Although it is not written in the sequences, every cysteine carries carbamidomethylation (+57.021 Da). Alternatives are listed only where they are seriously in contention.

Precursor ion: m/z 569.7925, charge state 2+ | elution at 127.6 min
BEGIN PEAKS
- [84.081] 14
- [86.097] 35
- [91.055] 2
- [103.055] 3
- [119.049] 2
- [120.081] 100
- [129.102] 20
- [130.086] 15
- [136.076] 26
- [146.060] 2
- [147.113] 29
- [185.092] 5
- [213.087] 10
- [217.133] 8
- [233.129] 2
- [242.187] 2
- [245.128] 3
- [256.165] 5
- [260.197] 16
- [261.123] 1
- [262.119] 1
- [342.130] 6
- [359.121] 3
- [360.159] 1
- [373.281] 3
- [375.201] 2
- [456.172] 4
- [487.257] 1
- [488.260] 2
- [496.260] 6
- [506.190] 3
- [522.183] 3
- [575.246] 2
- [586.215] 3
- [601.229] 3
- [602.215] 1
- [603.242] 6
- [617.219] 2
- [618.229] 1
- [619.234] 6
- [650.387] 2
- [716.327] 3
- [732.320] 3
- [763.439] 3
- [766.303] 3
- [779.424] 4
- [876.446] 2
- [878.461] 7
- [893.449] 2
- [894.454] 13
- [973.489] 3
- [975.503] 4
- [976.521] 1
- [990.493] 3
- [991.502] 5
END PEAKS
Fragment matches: no assignments
Call: no confident match
Measured neutral mass: 1137.570 Da

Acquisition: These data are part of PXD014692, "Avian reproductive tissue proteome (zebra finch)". Organism(s): Taeniopygia guttata. Digestion: trypsin. Tandem mass spectra were obtained on Q Exactive by means of HCD fragmentation.